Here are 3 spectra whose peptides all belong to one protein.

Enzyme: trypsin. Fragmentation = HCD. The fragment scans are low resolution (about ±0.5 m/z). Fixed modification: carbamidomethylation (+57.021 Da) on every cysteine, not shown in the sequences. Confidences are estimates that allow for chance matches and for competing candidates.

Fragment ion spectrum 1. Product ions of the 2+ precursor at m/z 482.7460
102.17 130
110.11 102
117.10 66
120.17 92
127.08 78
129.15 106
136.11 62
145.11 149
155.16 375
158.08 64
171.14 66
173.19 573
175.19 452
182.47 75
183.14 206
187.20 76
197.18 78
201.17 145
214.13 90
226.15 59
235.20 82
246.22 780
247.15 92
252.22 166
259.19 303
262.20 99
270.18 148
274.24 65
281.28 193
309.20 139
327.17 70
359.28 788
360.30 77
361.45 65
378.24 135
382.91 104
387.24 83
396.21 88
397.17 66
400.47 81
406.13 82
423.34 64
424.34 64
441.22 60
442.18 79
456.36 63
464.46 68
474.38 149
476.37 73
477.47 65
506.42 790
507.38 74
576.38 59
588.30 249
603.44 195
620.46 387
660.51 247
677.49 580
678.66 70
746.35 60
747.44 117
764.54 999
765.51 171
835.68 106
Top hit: EASGNFIAR
Estimated probability: 99%
Next best: none
Peak annotations: y1 = 175.19; y2 = 246.22; y3 = 359.28; y4 = 506.42; y5 = 620.46; y6 = 677.49; y7 = 764.54; y7++ = 382.91; b2 = 201.17; y1-NH3 = 158.08; y5-NH3 = 603.44; y7-NH3 = 747.44; b2-H2O = 183.14; b3-H2O = 270.18; b4-H2O = 327.17; b5-H2O = 441.22; b5-NH3 = 442.18; b6-H2O = 588.30; a1 = 102.17; a2 = 173.19; imm. F = 120.17; y3 M+1 = 360.30; y4 M+1 = 507.38; y6 M+1 = 678.66; y7 M+1 = 765.51

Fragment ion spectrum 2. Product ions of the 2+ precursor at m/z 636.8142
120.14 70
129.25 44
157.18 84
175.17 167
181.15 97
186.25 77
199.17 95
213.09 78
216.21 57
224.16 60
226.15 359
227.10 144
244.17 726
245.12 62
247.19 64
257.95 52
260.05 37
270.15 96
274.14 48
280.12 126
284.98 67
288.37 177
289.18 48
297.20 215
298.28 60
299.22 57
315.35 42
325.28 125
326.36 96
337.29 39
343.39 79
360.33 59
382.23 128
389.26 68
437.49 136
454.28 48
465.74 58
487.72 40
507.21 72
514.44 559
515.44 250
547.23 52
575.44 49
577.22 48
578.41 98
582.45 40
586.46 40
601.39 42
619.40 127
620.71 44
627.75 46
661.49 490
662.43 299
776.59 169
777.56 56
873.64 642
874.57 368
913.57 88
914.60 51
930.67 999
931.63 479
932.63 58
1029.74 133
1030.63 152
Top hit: ENVGPDFPELR
Estimated probability: 99%
Next best: none
Peak annotations: y1 = 175.17; y2 = 288.37; y4 = 514.44; y5 = 661.49; y6 = 776.59; y7 = 873.64; y7++ = 437.49; y8 = 930.67; y9 = 1029.74; b2 = 244.17; b3 = 343.39; y1-H2O = 157.18; y8-NH3 = 913.57; b2-H2O = 226.15; b3-H2O = 325.28; b4-H2O = 382.23; a2 = 216.21; a3 = 315.35; imm. F = 120.14; y4 M+1 = 515.44; y6 M+1 = 777.56; y7 M+1 = 874.57; y8-NH3 M+1 = 914.60; y8 M+1 = 931.63

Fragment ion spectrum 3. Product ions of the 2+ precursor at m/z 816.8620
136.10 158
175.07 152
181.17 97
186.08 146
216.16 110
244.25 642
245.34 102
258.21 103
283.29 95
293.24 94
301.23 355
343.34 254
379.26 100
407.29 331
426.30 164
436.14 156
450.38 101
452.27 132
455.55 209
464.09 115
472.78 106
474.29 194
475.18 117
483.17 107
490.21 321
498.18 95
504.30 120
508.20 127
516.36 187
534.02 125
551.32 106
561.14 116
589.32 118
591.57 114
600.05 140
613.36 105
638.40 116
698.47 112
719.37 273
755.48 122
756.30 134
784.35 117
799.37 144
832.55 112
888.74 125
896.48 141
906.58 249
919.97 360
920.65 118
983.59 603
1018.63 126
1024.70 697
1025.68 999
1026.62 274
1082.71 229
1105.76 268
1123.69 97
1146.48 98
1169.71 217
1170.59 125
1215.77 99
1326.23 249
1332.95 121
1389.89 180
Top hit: DQGYSVSLM[+15.9949]ADSTSR
Estimated probability: 99%
Next best: none
Peak annotations: y4 = 450.38; y8 = 896.48; y9 = 983.59; y10 = 1082.71; y11 = 1169.71; y13 = 1389.89; b2 = 244.25; b3 = 301.23; b5 = 551.32; b3-H2O = 283.29; b7-H2O = 719.37; b8-H2O = 832.55; a2 = 216.16; imm. Y = 136.10; y11 M+1 = 1170.59

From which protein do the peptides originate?
V-type ATP synthase alpha chain (atpA, Q9RWG8).

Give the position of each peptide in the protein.
EASGNFIAR (99-107), DQGYSVSLMADSTSR (318-332), ENVGPDFPELR (444-454).

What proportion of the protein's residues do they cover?
Coverage: 35 of 582 residues, 6%.